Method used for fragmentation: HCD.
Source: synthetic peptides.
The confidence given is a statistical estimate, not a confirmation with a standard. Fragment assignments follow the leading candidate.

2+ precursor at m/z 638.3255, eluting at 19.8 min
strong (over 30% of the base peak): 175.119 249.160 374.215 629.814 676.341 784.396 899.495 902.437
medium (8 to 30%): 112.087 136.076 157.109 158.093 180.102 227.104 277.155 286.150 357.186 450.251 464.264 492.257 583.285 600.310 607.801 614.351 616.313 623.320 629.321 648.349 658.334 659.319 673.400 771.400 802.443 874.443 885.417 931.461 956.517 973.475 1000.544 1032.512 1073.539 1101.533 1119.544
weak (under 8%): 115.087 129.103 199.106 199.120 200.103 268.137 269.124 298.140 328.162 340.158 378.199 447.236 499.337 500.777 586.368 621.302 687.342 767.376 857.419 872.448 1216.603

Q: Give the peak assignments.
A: 175.12 -> y1; 374.22 -> y3; 600.31 -> y5; 687.34 -> y6; 784.40 -> y7; 931.46 -> y8; 1032.51 -> y9; 1119.54 -> y10; 492.26 -> b4; 676.34 -> b6; 902.44 -> b8; 973.48 -> b9; 1101.53 -> b10; 157.11 -> y1-18; 158.09 -> y1-17; 286.15 -> y2-17; 357.19 -> y3-17; 583.29 -> y5-17; 767.38 -> y7-17; 328.16 -> b3-17; 658.33 -> b6-18; 659.32 -> b6-17; 378.20 -> b7-18^2+; 885.42 -> b8-17; 464.26 -> a4; 648.35 -> a6; 874.44 -> a8; 1073.54 -> a10; 629.32 -> precursor-18^2+; 629.81 -> precursor-17^2+; 199.11 -> int. PE-28; 200.10 -> int. AQ; 227.10 -> int. PE; 298.14 -> int. PEA; 112.09 -> immonium R-17

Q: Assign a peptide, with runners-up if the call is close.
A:
1. RSTFPSPEAQR (prob. 99%)
Probably mixed in: YITPESSPVRK/2 at m/z 638.85, with 277.16 -> b2; 499.34 -> y4; 586.37 -> y5; 673.40 -> y6; 802.44 -> y7; 899.50 -> y8; 1000.54 -> y9